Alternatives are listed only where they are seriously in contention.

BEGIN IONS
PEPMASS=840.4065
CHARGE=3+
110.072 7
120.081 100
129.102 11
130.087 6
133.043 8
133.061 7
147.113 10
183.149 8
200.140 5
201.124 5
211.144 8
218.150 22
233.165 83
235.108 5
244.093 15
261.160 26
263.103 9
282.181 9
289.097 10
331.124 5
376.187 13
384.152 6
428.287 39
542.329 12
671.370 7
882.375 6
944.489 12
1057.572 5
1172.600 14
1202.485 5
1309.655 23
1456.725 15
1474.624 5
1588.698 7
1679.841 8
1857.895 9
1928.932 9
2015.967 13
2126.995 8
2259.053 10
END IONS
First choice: LFDQSAC(+57.02)QLFHDIC(+57.02)IENPLAK 99%
Error: -0.3 ppm
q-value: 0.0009
Order not shown by the fragments: L1-F2, C7-L9, C14-I15, P18-L19
What each peak is: 110.072 -> imm. H; 120.081 -> imm. F; 129.102 -> y1-H2O; 130.087 -> y1-NH3; 133.043 -> imm. C(cam); 147.113 -> y1; 183.149 -> internal-PL-CO; 200.140 -> y2-H2O; 201.124 -> y2-NH3; 211.144 -> internal-PL; 218.150 -> y2; 233.165 -> a2; 235.108 -> internal-FD-CO; 244.093 -> internal-DQ; 261.160 -> b2; 263.103 -> internal-FD; 282.181 -> internal-PLA; 289.097 -> internal-C(+57.02)Q; 331.124 -> internal-DQS; 376.187 -> b3; 428.287 -> y4; 542.329 -> y5; 671.370 -> y6; 944.489 -> y8; 1057.572 -> y9; 1172.600 -> y10; 1309.655 -> y11; 1456.725 -> y12; 1857.895 -> y15; 1928.932 -> y16; 2015.967 -> y17; 2126.995 -> y18-NH3; 2259.053 -> y19

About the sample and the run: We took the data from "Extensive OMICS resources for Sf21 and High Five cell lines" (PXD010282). The study's record names Spodoptera frugiperda and Trichoplusia ni. Experimental condition: strain: Sf21; material: cells; extract: tryptic peptides, high pH reversed-phase prefractionated; method: MaxQuant Andromeda peak list, HCD FTMS. The digesting enzyme was trypsin. Charge deconvolution was applied to those fragments whose charge was readable.